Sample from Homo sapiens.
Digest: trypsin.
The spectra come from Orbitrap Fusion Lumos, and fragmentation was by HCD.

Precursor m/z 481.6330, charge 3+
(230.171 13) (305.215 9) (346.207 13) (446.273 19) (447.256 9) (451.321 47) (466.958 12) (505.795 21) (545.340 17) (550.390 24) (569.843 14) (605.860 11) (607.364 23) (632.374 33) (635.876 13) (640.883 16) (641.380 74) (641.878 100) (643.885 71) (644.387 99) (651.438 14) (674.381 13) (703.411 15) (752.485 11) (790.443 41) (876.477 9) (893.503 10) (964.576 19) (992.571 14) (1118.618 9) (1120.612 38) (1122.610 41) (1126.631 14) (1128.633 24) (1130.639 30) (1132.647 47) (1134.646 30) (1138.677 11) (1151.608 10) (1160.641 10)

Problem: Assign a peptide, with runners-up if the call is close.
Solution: [TMTpro]-RTETTVK[TMTpro]
Confidence in the match: 0.98
Runners-up: none close

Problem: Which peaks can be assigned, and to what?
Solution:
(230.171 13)[?] (305.215 9)[cleaved tag] (346.207 13)[b_3^2] (446.273 19)[?] (447.256 9)[b_5^2] (451.321 47)[y_1] (466.958 12)[?] (505.795 21)[?] (545.340 17)[b_2-NH3] (550.390 24)[y_2] (569.843 14)[?] (605.860 11)[?] (607.364 23)[?] (632.374 33)[?] (635.876 13)[?] (640.883 16)[?] (641.380 74)[?] (641.878 100)[?] (643.885 71)[?] (644.387 99)[?] (651.438 14)[y_3] (674.381 13)[b_3-NH3] (703.411 15)[?] (752.485 11)[y_4] (790.443 41)[?] (876.477 9)[b_5-NH3] (893.503 10)[b_5] (964.576 19)[a_6] (992.571 14)[b_6] (1118.618 9)[?] (1120.612 38)[?] (1122.610 41)[?] (1126.631 14)[?] (1128.633 24)[?] (1130.639 30)[?] (1132.647 47)[?] (1134.646 30)[?] (1138.677 11)[?] (1151.608 10)[?] (1160.641 10)[?]

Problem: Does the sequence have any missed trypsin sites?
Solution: The enzyme failed to cut after R1, giving a count of 1.